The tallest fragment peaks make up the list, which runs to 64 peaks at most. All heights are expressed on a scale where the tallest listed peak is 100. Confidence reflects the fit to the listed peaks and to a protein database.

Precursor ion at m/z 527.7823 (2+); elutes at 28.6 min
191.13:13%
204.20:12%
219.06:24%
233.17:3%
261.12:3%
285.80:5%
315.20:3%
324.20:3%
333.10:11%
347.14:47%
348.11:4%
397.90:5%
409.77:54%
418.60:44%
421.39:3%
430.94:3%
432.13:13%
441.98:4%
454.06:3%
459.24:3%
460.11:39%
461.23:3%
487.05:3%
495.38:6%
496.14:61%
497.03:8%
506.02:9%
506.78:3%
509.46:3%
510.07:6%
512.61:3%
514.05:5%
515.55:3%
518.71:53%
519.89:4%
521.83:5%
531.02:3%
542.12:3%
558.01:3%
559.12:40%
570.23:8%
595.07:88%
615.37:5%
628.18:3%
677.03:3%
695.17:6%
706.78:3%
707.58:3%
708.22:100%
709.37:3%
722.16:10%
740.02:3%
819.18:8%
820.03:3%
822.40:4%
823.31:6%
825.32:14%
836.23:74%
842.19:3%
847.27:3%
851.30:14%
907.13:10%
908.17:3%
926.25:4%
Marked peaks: 204.20 is y(2) | 333.10 is y(3) | 496.14 is y(4) | 595.07 is y(5) | 708.22 is y(6) | 836.23 is y(7) | 418.60 is y(7)^2+ | 907.13 is y(8) | 219.06 is b(2) | 347.14 is b(3) | 460.11 is b(4) | 559.12 is b(5) | 722.16 is b(6) | 851.30 is b(7) | 542.12 is b(5)-NH3 | 191.13 is a(2) | 432.13 is a(4) | 518.71 is precursor-H2O^2+ | 461.23 is b(4) isotope | 497.03 is y(4) isotope | 709.37 is y(6) isotope
Putative IDs:
#1 FAQIVYEGK [confident]
PTMs: none
Molecular formula: C50H75N11O14
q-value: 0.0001
Neutral mass: 1053.550 Da

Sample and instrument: Protease used: trypsin. Acquisition details: instrument Orbitrap Fusion Lumos, fragmentation CID. Fragment m/z values are accurate only to about 0.5.